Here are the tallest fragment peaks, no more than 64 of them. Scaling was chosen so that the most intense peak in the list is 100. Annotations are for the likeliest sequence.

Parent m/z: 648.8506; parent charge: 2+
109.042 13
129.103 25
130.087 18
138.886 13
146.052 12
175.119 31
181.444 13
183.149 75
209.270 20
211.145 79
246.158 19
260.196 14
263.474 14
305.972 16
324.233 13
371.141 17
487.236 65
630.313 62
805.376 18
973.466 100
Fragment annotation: 175.119 = y1 | 183.149 = a2 | 211.145 = b2 | 246.158 = y2 | 324.233 = b3 | 487.236 = y9++ | 805.376 = y7 | 973.466 = y9
ID: IPLPAQQSSEAR
Confidence: strong, 90%
Mods: none | Molecular formula: C55H93N17O19 | Precursor mass error: +2.5 ppm | Share of listed intensity explained: 63% | Bond coverage: 5 of 11 | Neutral mass: 1295.687 Da | Residues the ladder does not order: I1-P2, P4-A5, Q6-E10

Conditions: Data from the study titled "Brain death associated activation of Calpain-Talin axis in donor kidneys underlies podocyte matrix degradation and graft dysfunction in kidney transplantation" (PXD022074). Species: Homo sapiens. The sample: run type: fraction series; material: kidney cortex biopsy, pooled; fraction: gel slice 09. Peptides were produced with trypsin as the protease. Instrument for these spectra: Q Exactive HF.